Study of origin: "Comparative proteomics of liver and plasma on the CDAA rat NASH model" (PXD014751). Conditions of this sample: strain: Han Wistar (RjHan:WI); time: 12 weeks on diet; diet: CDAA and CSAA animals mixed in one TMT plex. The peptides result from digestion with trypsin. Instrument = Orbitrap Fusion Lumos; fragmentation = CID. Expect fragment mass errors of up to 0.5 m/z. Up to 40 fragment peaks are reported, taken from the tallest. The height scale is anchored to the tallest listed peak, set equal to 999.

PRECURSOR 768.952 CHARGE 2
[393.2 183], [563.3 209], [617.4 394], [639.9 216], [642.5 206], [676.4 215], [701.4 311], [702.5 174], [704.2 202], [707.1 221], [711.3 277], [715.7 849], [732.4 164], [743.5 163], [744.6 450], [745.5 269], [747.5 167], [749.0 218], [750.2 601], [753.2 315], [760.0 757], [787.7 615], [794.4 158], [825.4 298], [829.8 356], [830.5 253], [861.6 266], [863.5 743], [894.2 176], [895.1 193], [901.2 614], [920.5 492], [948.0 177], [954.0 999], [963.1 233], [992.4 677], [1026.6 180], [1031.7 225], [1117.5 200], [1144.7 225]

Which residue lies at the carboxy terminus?
K, lysine.

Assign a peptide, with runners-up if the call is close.
(tmt)-YLGIEDLAGK(tmt)
P(correct): 99%
Also possible: none close

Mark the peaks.
ion	m/z
parent-H2O(2+)	760.0
b6	920.5
y4	617.4
y6	861.6
y8	1031.7
y9	1144.7
b4	676.4
b3	563.3
b1	393.2
y5	732.4

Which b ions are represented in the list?
b1, b3, b4 and b6.

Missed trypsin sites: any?
No missed sites.

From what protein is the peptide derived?
Urocanate hydratase (Uroc1, D3ZIC2), residues 233 to 242.